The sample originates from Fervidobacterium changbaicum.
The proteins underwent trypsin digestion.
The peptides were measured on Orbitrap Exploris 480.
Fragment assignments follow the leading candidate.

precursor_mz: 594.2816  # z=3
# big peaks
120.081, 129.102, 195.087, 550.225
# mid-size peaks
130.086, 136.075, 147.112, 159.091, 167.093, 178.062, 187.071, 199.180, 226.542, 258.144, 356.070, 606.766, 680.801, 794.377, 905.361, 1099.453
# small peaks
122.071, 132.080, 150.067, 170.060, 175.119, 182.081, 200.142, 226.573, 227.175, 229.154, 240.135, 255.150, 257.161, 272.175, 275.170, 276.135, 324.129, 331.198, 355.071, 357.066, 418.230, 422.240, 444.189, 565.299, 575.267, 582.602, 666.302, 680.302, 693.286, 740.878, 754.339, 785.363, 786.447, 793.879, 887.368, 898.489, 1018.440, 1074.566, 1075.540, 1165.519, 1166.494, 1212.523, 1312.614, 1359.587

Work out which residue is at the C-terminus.
It is lysine (K).

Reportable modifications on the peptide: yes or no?
No, nothing to report.

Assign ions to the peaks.
y1 +K	147.112
y2 +Q	275.170
y3 +F	422.240
y12^2	793.879
b2 +GH	195.087
b3 +E	324.129
b7	887.368
b7^2	444.189
b9 +PD	1099.453
b9^2	550.225
b10 +I	1212.523
b10^2	606.766
b11 +F	1359.587
b11^2	680.302
y1-H2O	129.102
y1-NH3	130.086
y2-H2O	257.161
y2-NH3	258.144
y12-NH3^2	785.363
a2	167.093
internal FQ	276.135
Imm-F	120.081
Imm-Y	136.075
b11^2+i	680.801
y12^2+i	794.377

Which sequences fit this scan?
GHEEYRDPDIFFQK (prob. 99%)

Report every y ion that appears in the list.
y1, y2, y3 and y12.

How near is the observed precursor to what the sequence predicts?
Expected m/z 594.2812; deviation +0.7 ppm.

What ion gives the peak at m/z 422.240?
You are looking at y3 at m/z 422.240, which corresponds to the last 3 residues (FQK), charge 1+.

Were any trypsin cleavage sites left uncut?
The missed-cleavage count is 1, with no cut after R6.